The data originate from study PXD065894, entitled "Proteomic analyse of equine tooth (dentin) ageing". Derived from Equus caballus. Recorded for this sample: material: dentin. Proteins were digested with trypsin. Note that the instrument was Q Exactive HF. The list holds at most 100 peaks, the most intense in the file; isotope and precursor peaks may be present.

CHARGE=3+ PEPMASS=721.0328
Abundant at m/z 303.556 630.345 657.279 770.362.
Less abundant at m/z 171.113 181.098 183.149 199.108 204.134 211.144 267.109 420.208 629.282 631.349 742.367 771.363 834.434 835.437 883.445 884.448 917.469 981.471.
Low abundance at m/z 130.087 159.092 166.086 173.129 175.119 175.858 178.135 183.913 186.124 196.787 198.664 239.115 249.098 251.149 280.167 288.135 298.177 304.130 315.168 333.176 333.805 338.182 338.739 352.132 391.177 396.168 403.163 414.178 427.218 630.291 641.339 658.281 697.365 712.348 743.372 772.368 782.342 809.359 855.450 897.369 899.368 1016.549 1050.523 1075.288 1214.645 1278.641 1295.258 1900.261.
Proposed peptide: HEFGWILPTVM[Oxidation]GFPLSEGK
Conf.: 0.99
Chemical formula: C102H149N23O27S
Theoretical neutral mass: 2160.0714 Da
Intensity explained: 81%
Backbone bonds with an ion: 11 of 18
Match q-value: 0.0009
From protein: Carboxylic ester hydrolase (LOC100050685, A0A9L0SFT5)
Taxon: Equus caballus
Measured neutral mass: 2160.077 Da
Order taken from the database: H1-E2, G4-W5, P8-V10, G12-F13, P14-L15, G18-K19
Fragment ions: 630.345 (y6), 770.362 (b6), 657.279 (b5), 420.208 (y4), 267.109 (b2), 181.098 (internal PT-H2O), 183.149 (internal LP-CO), 883.445 (b7), 742.367 (a6), 204.134 (y2), 771.363 (b6 13C), 171.113 (internal PT-CO), 631.349 (y6 13C), 629.282 (a5), 917.469 (y9-CH4SO), 884.448 (b7 13C), 981.471 (y9), 834.434 (y8), 835.437 (y8 13C), 199.108 (internal PT), 211.144 (internal LP), 630.291 (a5 13C), 280.167 (internal PTV-H2O), 658.281 (b5 13C), 159.092 (Imm-W), 855.450 (a7), 298.177 (internal PTV), 315.168 (y3-H2O), 396.168 (b3-H2O), 249.098 (b2-H2O), 1214.645 (y12-CH4SO), 352.132 (internal M[Oxidation]GF), 130.087 (y1-NH3), 391.177 (internal FGW), 414.178 (b3), 333.176 (y3), 743.372 (a6 13C), 186.124 (y2-H2O), 1278.641 (y12), 427.218 (internal PLSE), 239.115 (a2), 304.130 (internal VM[Oxidation]G), 772.368 (b6 13C2)